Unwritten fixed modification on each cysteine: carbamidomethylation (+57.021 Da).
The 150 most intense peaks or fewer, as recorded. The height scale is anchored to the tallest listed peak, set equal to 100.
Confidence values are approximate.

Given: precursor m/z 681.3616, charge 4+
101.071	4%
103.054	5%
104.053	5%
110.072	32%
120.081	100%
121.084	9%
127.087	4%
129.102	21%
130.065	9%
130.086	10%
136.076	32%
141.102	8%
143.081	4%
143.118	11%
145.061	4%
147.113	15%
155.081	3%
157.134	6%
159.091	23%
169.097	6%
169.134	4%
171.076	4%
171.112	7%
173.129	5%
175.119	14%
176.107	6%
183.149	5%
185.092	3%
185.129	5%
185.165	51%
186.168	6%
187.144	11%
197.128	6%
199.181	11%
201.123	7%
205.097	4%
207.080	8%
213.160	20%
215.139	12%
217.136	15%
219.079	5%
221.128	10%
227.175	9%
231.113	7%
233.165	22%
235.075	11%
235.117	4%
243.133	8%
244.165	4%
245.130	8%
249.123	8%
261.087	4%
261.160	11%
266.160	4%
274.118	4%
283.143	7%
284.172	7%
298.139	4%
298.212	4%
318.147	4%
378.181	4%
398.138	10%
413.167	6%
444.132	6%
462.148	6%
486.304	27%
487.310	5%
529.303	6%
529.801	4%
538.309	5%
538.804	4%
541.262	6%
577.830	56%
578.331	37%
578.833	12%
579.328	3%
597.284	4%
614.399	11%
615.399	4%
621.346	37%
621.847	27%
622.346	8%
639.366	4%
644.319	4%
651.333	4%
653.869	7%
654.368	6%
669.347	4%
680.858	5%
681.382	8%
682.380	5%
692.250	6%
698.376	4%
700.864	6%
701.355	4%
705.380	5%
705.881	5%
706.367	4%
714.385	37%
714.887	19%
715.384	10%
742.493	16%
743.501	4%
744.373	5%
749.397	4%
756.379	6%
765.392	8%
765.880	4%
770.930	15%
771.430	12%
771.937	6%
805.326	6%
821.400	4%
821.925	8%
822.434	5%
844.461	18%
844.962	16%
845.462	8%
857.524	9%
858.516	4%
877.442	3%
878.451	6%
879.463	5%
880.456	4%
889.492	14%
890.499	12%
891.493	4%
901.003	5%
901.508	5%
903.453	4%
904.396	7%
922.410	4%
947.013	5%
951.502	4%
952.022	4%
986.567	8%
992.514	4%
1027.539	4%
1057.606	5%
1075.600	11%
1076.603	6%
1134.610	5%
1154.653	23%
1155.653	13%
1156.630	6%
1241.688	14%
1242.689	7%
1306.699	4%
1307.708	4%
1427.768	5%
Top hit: LVSGSDDFTLFLWSPAEDKKPLTR
ID confidence: 0.99
Competing matches: none found
Mass error: +5.8 ppm | Bond coverage: 14 of 23 | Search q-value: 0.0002 | Neutral mass: 2721.417 Da
Ions assigned: 120.081 F immonium; 121.084 F immonium isotope; 141.102 int(PA-CO); 145.061 int(SG); 159.091 W immonium; 169.097 int(PA); 175.119 y_1; 185.092 int(SP); 185.165 a_2; 186.168 a_2 isotope; 187.144 int(TL-CO); 197.128 int(TL-H2O); 213.160 b_2; 215.139 int(TL); 221.128 int(FT-CO); 231.113 int(FT-H2O); 233.165 int(LF-CO); 249.123 int(FT); 261.160 int(LF); 274.118 int(WS); 298.139 int(PAE); 413.167 int(PAED); 486.304 y_4; 487.310 y_4 isotope; 529.303 y_9++; 529.801 y_9++ isotope; 541.262 b_6-H2O; 577.830 y_10++; 578.331 y_10++ isotope; 578.833 y_10++ 2nd isotope; 614.399 y_5; 615.399 y_5 isotope; 621.346 y_11++; 621.847 y_11++ isotope; 622.346 y_11++ 2nd isotope; 705.380 y_12-H2O++; 705.881 y_12-H2O++ isotope; 714.385 y_12++; 714.887 y_12++ isotope; 715.384 y_12++ 2nd isotope; 742.493 y_6; 743.501 y_6 isotope; 770.930 y_13++; 771.430 y_13++ isotope; 771.937 y_13++ 2nd isotope; 844.461 y_14++; 844.962 y_14++ isotope; 845.462 y_14++ 2nd isotope; 857.524 y_7; 901.003 y_15++; 901.508 y_15++ isotope; 904.396 b_9-H2O; 922.410 b_9; 986.567 y_8; 1057.606 y_9; 1154.653 y_10; 1155.653 y_10 isotope; 1241.688 y_11; 1242.689 y_11 isotope; 1427.768 y_12

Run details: Organism(s): Homo sapiens. The proteins were cleaved with trypsin. Fragmentation: HCD; instrument: Q Exactive Plus.